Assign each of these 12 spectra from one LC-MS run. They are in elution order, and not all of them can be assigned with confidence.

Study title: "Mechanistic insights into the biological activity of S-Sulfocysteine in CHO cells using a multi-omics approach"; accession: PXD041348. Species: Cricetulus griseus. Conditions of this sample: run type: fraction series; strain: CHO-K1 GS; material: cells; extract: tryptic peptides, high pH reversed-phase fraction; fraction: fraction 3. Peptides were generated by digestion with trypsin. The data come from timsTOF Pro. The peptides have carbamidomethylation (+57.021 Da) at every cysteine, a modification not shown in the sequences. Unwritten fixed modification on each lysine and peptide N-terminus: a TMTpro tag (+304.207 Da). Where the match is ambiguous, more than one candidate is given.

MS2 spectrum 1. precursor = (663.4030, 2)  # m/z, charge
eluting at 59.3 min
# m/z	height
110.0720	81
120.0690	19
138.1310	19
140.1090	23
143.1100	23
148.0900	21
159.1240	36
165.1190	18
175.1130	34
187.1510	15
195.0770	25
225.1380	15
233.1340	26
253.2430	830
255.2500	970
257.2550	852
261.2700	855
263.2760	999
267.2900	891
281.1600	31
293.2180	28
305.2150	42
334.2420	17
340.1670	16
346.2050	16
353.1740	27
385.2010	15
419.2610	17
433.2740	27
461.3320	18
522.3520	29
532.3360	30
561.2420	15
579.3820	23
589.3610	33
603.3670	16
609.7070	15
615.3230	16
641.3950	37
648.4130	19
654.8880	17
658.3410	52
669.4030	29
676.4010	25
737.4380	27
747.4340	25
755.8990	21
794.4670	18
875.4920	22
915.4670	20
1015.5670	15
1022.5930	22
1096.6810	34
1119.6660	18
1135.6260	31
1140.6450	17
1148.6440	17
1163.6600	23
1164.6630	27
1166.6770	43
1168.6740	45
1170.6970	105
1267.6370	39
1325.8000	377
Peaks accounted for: [(1325.8000, "prec"), (305.2150, "tag ion"), (589.3610, "b(4)"), (532.3360, "b(3)"), (522.3520, "y(2)"), (737.4380, "y(5)"), (747.4340, "b(6)"), (676.4010, "b(5)"), (579.3820, "y(3)"), (875.4920, "b(8)"), (794.4670, "y(6)"), (334.2420, "a(1)"), (419.2610, "b(2)"), (654.8880, "prec-NH3++")]
ID: GGLGSAGAK
Conf.: highly likely, 90%

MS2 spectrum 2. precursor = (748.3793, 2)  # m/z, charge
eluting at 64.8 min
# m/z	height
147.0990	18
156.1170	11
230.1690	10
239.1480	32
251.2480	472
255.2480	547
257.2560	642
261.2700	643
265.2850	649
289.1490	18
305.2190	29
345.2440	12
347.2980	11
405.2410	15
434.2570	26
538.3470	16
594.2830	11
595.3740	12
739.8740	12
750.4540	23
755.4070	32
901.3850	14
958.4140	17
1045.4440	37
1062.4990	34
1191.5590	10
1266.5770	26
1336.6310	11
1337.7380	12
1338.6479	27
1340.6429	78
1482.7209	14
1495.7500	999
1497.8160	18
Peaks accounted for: [(1495.7500, "prec"), (1045.4440, "b(6)"), (1062.4990, "y(6)"), (755.4070, "y(4)"), (434.2570, "b(1)"), (958.4140, "b(5)"), (538.3470, "y(2)"), (901.3850, "b(4)"), (595.3740, "y(3)"), (739.8740, "prec-NH3++"), (594.2830, "b(2)")]
ID: ECFCGSK
Conf.: highly likely, 90%

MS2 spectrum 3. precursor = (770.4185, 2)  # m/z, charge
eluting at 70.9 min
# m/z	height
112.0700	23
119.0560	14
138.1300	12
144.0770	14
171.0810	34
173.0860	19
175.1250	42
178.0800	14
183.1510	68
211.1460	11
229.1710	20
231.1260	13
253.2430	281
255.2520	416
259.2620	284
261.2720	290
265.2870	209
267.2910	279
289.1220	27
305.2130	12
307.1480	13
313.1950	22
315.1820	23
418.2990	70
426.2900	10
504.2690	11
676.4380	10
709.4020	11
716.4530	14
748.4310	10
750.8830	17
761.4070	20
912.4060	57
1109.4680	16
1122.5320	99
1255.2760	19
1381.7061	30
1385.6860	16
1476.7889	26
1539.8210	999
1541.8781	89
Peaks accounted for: [(1539.8210, "prec"), (1122.5320, "y(12)"), (418.2990, "b(1)"), (912.4060, "y(10)"), (761.4070, "prec-H2O++"), (305.2130, "tag ion")]
ID: LPISSGGSTSSSR
Conf.: about even, 60%
Alternative assignments: other (about even, 40%)

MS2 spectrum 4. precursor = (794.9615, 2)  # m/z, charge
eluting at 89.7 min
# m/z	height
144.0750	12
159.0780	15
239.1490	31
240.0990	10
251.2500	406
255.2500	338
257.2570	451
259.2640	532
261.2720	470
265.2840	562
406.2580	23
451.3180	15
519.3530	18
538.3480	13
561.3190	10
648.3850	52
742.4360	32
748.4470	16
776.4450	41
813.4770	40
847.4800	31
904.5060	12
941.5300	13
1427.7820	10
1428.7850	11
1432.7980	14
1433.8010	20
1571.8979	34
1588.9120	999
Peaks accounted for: [(1588.9120, "prec"), (648.3850, "b(3)"), (776.4450, "b(4)"), (813.4770, "y(5)"), (742.4360, "y(4)"), (847.4800, "b(5)"), (406.2580, "b(1)"), (519.3530, "b(2)"), (748.4470, "a(4)"), (451.3180, "y(1)"), (941.5300, "y(6)"), (538.3480, "y(2)"), (904.5060, "b(6)")]
ID: TLEQAGFSK
Conf.: highly likely, 90%

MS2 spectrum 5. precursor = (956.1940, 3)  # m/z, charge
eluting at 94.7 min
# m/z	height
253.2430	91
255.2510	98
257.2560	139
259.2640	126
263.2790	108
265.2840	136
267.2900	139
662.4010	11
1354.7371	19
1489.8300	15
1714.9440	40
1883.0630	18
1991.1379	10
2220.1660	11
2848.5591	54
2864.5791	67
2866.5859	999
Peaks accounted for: [(2866.5859, "prec"), (2220.1660, "y(17)")]
ID: TLQTQLSQTQAEQAAQLDKR
Conf.: about even, 60%
Alternative assignments: other (about even, 40%)

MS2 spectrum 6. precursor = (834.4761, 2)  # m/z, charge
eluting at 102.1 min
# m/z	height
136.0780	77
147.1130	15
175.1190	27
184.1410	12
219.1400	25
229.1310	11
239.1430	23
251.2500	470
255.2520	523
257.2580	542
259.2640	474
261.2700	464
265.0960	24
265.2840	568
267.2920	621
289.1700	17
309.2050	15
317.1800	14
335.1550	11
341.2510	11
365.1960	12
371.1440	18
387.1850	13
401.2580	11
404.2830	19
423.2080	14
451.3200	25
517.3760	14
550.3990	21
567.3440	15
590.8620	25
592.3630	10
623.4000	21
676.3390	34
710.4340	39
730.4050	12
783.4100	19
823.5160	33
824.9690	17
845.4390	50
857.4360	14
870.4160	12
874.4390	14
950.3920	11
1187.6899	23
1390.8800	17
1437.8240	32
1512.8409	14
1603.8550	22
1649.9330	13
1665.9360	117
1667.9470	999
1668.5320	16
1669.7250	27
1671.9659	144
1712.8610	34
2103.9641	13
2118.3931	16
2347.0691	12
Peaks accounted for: [(1667.9470, "prec"), (136.0780, "immonium Y"), (845.4390, "b(4)"), (710.4340, "y(4)"), (823.5160, "y(5)"), (451.3200, "y(1)"), (623.4000, "y(3)"), (404.2830, "b(1)"), (567.3440, "b(2)"), (730.4050, "b(3)")]
ID: VYYDISTAK
Conf.: highly likely, 90%

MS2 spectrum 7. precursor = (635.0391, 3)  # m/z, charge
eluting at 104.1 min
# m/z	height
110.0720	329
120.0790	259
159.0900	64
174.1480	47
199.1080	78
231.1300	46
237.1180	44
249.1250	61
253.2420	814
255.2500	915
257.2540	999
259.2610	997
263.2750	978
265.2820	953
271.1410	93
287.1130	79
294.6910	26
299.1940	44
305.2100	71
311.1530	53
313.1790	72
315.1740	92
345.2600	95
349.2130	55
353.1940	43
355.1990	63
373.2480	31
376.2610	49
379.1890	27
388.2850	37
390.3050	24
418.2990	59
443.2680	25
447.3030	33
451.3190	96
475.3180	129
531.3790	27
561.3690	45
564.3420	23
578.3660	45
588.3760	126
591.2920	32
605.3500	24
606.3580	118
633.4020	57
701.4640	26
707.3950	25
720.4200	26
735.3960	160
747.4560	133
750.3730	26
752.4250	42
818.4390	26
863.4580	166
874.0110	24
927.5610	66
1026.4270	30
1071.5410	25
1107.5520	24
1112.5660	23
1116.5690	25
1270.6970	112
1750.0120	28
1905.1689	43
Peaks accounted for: [(110.0720, "immonium H"), (863.4580, "b(5)"), (735.3960, "b(4)"), (475.3180, "b(2)"), (588.3760, "y(2)"), (606.3580, "b(3)"), (451.3190, "y(1)"), (927.5610, "y(5)"), (578.3660, "a(3)"), (701.4640, "y(3)"), (294.6910, "y(2)++")]
ID: AVMEQIPEIHK
Conf.: highly likely, 90%

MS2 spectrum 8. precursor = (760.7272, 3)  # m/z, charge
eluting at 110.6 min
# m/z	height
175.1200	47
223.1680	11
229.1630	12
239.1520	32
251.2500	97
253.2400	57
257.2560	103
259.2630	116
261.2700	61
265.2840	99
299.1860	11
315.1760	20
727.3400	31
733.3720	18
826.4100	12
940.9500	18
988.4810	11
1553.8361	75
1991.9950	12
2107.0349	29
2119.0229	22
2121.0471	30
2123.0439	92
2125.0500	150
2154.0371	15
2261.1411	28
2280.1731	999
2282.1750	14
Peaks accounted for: [(2280.1731, "prec"), (1553.8361, "y(14)"), (175.1200, "y(1)"), (727.3400, "b(3)"), (826.4100, "b(4)"), (988.4810, "b(15)-NH3++")]
ID: FCDVVPGRNDTAENLLR
Conf.: about even, 60%
Alternative assignments: other (about even, 40%)

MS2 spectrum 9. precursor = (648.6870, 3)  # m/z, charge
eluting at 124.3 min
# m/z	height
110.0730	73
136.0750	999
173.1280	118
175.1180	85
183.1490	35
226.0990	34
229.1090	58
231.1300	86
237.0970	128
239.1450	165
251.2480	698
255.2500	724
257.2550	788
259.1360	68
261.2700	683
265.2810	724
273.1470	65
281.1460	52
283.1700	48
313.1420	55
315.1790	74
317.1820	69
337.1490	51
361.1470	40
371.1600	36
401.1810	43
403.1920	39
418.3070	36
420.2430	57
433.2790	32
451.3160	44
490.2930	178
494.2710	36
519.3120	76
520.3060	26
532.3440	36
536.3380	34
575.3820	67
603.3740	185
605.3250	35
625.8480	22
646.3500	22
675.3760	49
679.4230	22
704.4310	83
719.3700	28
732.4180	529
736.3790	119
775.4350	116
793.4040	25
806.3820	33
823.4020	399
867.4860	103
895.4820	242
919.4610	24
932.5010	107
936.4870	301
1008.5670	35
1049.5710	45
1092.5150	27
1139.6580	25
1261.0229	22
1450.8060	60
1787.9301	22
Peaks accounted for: [(136.0750, "immonium Y"), (732.4180, "b(4)"), (823.4020, "y(7)"), (936.4870, "y(8)"), (895.4820, "b(5)"), (603.3740, "b(3)"), (490.2930, "b(2)"), (736.3790, "y(6)"), (867.4860, "a(5)"), (175.1180, "y(1)"), (575.3820, "a(3)"), (1049.5710, "y(9)"), (494.2710, "y(4)"), (1008.5670, "b(6)"), (806.3820, "y(7)-NH3"), (719.3700, "y(12)-NH3++"), (919.4610, "y(8)-NH3")]
ID: QGIEYILSNQGYVR
Conf.: almost certain, 99%

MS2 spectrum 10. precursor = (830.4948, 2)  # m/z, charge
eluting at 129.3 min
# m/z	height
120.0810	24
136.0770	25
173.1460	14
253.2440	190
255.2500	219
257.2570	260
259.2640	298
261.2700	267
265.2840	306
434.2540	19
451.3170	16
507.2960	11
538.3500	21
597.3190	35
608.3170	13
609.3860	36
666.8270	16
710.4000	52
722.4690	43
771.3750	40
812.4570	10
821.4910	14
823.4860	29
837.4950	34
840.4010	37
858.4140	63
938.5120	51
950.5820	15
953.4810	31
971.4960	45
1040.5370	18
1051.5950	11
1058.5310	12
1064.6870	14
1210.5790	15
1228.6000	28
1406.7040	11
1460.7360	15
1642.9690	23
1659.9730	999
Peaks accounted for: [(1659.9730, "prec"), (710.4000, "b(3)"), (938.5120, "b(5)"), (722.4690, "y(4)"), (609.3860, "y(3)"), (597.3190, "b(2)"), (837.4950, "y(5)"), (823.4860, "b(4)"), (136.0770, "immonium Y"), (538.3500, "y(2)"), (434.2540, "b(1)"), (451.3170, "y(1)"), (950.5820, "y(6)"), (821.4910, "prec-H2O++"), (1051.5950, "b(6)")]
ID: EYLIDLASK
Conf.: highly likely, 90%

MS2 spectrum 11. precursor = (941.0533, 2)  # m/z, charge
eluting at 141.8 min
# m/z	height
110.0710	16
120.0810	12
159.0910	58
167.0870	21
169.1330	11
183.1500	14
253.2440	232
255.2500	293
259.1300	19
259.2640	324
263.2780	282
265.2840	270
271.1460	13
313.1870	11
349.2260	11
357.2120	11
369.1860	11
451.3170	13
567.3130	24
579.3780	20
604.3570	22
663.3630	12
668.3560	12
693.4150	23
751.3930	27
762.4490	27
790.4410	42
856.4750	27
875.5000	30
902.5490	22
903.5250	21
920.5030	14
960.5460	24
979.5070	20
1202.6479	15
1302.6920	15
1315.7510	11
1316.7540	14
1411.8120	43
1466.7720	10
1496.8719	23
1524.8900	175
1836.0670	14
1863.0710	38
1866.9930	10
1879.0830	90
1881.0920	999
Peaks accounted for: [(1881.0920, "prec"), (1524.8900, "b(8)"), (1411.8120, "b(7)"), (875.5000, "b(10)++"), (567.3130, "b(2)"), (979.5070, "b(6)"), (668.3560, "b(3)"), (120.0810, "immonium F"), (357.2120, "y(3)")]
ID: FDTPVDKLPQL
Conf.: highly likely, 90%

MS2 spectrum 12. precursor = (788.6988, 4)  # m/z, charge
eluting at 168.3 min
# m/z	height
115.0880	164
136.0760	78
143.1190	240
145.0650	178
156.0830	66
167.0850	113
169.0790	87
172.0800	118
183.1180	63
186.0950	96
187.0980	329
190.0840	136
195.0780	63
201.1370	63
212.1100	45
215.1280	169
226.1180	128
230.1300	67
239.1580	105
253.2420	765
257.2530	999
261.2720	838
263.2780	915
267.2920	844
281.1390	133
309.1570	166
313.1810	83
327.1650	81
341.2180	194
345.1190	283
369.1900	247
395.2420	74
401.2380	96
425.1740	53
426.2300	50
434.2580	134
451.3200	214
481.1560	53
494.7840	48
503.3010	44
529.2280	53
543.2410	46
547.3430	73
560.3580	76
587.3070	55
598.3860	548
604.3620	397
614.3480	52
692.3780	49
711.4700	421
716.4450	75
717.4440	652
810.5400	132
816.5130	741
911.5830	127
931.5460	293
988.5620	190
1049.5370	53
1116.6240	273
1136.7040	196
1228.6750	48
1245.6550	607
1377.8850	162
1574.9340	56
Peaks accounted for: [(816.5130, "b(5)"), (717.4440, "b(4)"), (1245.6550, "b(9)"), (598.3860, "y(2)"), (711.4700, "y(3)"), (604.3620, "b(3)"), (931.5460, "b(6)"), (1116.6240, "b(8)"), (451.3200, "y(1)"), (1136.7040, "y(7)"), (988.5620, "b(7)"), (309.1570, "TPQ-H2O internal"), (434.2580, "b(1)"), (810.5400, "y(4)"), (911.5830, "y(5)"), (327.1650, "TPQ internal"), (547.3430, "b(2)")]
ID: ELGLVDGQELAVADVTTPQTVLFK
Conf.: almost certain, 99%